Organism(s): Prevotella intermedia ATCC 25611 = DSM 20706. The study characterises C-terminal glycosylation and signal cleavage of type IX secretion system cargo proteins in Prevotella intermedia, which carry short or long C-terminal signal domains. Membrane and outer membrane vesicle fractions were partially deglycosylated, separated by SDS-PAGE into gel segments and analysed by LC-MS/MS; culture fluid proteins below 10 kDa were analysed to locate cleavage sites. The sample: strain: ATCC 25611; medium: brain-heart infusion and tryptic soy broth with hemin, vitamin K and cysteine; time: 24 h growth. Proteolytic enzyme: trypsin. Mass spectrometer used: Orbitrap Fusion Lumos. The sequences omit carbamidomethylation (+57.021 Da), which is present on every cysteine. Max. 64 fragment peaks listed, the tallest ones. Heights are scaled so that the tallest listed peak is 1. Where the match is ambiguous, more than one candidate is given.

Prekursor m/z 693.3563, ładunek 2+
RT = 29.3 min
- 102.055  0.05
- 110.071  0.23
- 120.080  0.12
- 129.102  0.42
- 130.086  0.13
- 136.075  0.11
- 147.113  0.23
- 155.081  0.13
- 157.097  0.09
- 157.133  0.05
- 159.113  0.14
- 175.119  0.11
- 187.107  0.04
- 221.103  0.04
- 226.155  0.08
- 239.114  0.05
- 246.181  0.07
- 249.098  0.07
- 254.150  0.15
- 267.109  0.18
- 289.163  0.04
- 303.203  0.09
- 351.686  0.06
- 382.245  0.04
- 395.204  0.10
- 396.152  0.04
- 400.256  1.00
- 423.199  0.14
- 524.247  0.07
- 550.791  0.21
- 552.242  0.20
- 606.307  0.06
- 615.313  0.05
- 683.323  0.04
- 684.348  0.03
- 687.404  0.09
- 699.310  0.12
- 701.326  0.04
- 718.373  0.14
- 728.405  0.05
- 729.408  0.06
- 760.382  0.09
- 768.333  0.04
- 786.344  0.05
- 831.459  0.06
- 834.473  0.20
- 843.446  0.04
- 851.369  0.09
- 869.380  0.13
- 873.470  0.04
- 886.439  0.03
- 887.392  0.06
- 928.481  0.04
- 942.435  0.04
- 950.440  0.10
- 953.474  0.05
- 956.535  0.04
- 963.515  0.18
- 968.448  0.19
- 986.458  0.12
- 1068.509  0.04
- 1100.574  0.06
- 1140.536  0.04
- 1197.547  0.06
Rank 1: GVEHEFSTVPGVK, 0.99
Monoisotopic mass: 1384.6987 Da; Intensity explained: 75%; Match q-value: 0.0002; Source protein: DNA-directed RNA polymerase subunit alpha (rpoA, A0A2G8I966); Location: 61-73; Organism: Prevotella intermedia; Measured neutral mass: 1384.698 Da; Peptide ends: one end was not made by the enzyme; Residues the ladder does not order: G1-V2
What each peak is: immonium E (102.055); immonium H (110.071); immonium F (120.080); a2 (129.102); y1-NH3 (130.086); y1 (147.113); int PG (155.081); b2 (157.097); int EH-CO (239.114); y2 (246.181); int EH-H2O (249.098); int VPG (254.150); int EH (267.109); y3 (303.203); y4-H2O (382.245); a4 (395.204); int EHE (396.152); y4 (400.256); b4 (423.199); a5 (524.247); y10^2 (550.791); b5 (552.242); y11-H2O^2 (606.307); y11^2 (615.313); prec-H2O^2 (684.348); y7 (687.404); b6 (699.310); b7-H2O (768.333); b7 (786.344); y8 (834.473); b8-H2O (869.380); b8 (887.392); y9 (963.515); b9-H2O (968.448); b9 (986.458); y10 (1100.574); b11 (1140.536)